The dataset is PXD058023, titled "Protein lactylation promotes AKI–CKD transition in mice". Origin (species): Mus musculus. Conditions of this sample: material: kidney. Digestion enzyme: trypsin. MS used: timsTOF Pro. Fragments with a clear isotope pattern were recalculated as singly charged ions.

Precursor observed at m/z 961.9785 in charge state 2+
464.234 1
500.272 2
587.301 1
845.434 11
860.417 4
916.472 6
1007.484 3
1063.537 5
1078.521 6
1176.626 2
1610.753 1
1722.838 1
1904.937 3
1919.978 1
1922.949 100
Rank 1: K[Lactyl]LGESC[Carbamidomethyl]IFAPANVTSEK [highly likely, 90%]
Chemical formula: C83H135N21O29S
Calculated mass: 1921.9455 Da
Precursor error: -1.6 ppm
Intensity explained: 96%
Backbone bonds with an ion: 8 of 16
Protein match: 3-hydroxyacyl-CoA dehydrogenase type-2 (Hsd17b10, O08756)
Residues: 53-69
Taxon: Mus musculus
Neutral mass: 1921.942 Da
Residues whose order the peaks leave open: L2-E4, P10-V13, T14-K17
What each peak is:
464.234 1 y4
500.272 2 b4
587.301 1 b5
845.434 11 y8
860.417 4 b7
916.472 6 y9
1007.484 3 b8
1063.537 5 y10
1078.521 6 b9
1176.626 2 y11
1610.753 1 none
1722.838 1 y16
1904.937 3 none
1919.978 1 none
1922.949 100 prec